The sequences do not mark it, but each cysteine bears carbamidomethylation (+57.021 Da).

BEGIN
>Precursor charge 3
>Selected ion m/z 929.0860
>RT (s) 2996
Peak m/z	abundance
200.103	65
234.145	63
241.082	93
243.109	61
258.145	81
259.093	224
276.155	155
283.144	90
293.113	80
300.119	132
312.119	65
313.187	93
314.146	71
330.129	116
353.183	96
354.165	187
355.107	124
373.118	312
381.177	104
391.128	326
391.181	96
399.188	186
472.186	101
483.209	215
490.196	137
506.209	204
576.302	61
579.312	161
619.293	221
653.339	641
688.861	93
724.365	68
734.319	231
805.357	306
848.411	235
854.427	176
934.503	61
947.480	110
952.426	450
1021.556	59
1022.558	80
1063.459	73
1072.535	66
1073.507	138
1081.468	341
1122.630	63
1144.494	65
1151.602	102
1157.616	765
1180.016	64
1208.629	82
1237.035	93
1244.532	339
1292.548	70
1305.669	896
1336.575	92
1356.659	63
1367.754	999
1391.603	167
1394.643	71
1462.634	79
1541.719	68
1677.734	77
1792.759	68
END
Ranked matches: {"IAQNAMNLHDGGTAFYEFADIDDEK": 0.99}
Mods: none
Molecular formula: C121H177N31O43S
Theoretical neutral mass: 2784.2337 Da
Share of listed intensity explained: 32%
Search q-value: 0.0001
Protein's organism: Synechocystis sp.
Neutral mass: 2784.236 Da
Order not shown by the fragments: A2-Q3, M6-H9, G11-T13, E24-K25
Peak labels: y2-H2O 258.145; y2 276.155; b3 313.187; int(AQN) 314.146; y3 391.181; y4 506.209; y5 619.293; y6 734.319; y7 805.357; y8 952.426; y9-H2O 1063.459; y9 1081.468; y20++ 1144.494; y21++ 1180.016; y22++ 1237.035; y10 1244.532; y23-NH3++ 1292.548; y24++ 1336.575; y11 1391.603; b14 1394.643; y12 1462.634; b15 1541.719; y15 1677.734; y16 1792.759

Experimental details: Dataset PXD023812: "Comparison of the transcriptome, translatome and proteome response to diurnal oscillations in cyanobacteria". Sample origin: Synechocystis sp. PCC 6803 substr. GT-I. The sample: strain: PCC 6803 substrain GT-I; material: cells; medium: BG-11; setting: turbidostat photobioreactor, artificial day-night light regime, 7% CO2. Digestion enzyme: trypsin. Instrument: Q Exactive HF (fragmentation by HCD).